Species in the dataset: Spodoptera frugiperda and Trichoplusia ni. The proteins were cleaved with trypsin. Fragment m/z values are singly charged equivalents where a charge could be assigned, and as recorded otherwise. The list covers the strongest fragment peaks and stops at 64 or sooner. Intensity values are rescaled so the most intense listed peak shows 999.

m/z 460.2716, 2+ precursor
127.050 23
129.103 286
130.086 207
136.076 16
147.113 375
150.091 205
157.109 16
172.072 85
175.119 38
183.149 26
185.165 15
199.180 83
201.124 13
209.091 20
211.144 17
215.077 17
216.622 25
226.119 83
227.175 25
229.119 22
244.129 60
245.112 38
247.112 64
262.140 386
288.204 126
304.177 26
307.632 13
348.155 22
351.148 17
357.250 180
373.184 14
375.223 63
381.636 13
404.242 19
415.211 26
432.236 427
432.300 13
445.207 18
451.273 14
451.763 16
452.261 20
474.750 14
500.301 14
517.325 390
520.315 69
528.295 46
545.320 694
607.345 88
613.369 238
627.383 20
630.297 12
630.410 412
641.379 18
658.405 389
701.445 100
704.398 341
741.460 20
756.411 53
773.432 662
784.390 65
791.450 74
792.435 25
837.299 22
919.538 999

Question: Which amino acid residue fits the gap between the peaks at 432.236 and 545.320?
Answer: gap=113.084; residue=leucine or isoleucine (L/I); residue mass=113.084

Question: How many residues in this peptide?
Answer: 7 amino acid residues.

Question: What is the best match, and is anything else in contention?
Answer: RFQIIDK - 98%

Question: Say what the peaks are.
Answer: [(919.54, "precursor+"), (545.32, "b4+"), (773.43, "b6+"), (432.24, "b3+"), (630.41, "a5+"), (517.33, "a4+"), (658.41, "b5+"), (262.14, "y2+"), (147.11, "y1+"), (129.10, "y1-H2O+"), (130.09, "y1-NH3+"), (199.18, "int II-CO"), (375.22, "y3+"), (244.13, "y2-H2O+"), (756.41, "b6-NH3+"), (528.30, "b4-NH3+"), (245.11, "y2-NH3+"), (415.21, "b3-NH3+"), (304.18, "b2+"), (227.18, "int II"), (229.12, "int ID"), (404.24, "a3+"), (641.38, "b5-NH3+"), (451.76, "precursor-NH3++"), (201.12, "int ID-CO")]

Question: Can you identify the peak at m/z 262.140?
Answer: What appears at m/z 262.140 is y2+, namely the last 2 residues (DK), charge 1+.

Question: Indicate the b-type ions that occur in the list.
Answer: b2, b3, b4, b5 and b6.

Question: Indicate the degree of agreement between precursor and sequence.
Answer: The expected m/z is 460.2716, making the error -0.1 ppm.

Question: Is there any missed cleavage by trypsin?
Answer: Count: 1. Location: after R1.